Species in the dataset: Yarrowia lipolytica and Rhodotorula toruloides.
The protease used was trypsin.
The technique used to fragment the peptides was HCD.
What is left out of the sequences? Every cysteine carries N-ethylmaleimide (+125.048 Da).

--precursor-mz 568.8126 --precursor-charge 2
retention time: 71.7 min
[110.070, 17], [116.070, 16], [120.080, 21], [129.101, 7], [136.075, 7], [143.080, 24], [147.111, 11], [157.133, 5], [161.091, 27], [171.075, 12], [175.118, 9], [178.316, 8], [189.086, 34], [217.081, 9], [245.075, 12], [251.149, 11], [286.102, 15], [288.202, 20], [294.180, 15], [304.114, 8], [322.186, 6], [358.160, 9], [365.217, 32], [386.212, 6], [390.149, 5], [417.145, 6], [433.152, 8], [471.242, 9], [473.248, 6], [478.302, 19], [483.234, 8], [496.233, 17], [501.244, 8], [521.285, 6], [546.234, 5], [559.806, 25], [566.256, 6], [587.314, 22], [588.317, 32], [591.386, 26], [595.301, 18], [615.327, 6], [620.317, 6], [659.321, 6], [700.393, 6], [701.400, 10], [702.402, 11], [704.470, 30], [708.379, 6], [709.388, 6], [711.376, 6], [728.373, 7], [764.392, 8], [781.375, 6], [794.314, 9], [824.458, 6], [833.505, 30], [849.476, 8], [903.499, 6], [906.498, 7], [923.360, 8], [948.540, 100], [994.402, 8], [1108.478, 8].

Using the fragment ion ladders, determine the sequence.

With a charge of 2+, the precursor at m/z 568.8126 amounts to 1135.611 Da as a neutral molecule.

y ions read from the C-terminal end; the starting point is water plus a proton (19.018):
y1 147.111: +128.093 = K
y2 294.180: +147.069 = F
y3 365.217: +71.037 = A
y4 478.302: +113.085 = L/I
y5 591.386: +113.084 = L/I
y6 704.470: +113.084 = L/I
y7 833.505: +129.035 = E
y8 948.540: +115.035 = D
From: last y ion; to: whole peptide (MH+); difference: 188.08 = a mass that would fit G + M, or S + T

The b series is read from the N-terminus and starts from a proton (1.007):
b2 189.086: +188.079 = a mass that would fit G + M, or S + T
b3 304.114: +115.028 = D
b4 433.152: +129.038 = E
b5 546.234: +113.082 = L/I
b6 659.321: +113.087 = L/I

Result: (188.079 Da)DELLLAFK, incomplete where a mass is shown. L is written for L/I.

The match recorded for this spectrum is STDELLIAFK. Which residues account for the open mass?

188.079: ST, 188.080 by calculation
Calculated mass 1135.612 Da; observed 1135.611 Da.

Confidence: 0.99
Identified fragments: 120.080: immonium F | 129.101: y1-H2O | 147.111: y1 | 161.091: a2 | 171.075: b2-H2O | 189.086: b2 | 217.081: int. TD | 245.075: int. DE | 286.102: b3-H2O | 294.180: y2 | 304.114: b3 | 358.160: int. DEL | 365.217: y3 | 433.152: b4 | 471.242: int. DELL | 478.302: y4 | 546.234: b5 | 559.806: precursor-H2O(2+) | 591.386: y5 | 659.321: b6 | 704.470: y6 | 833.505: y7 | 948.540: y8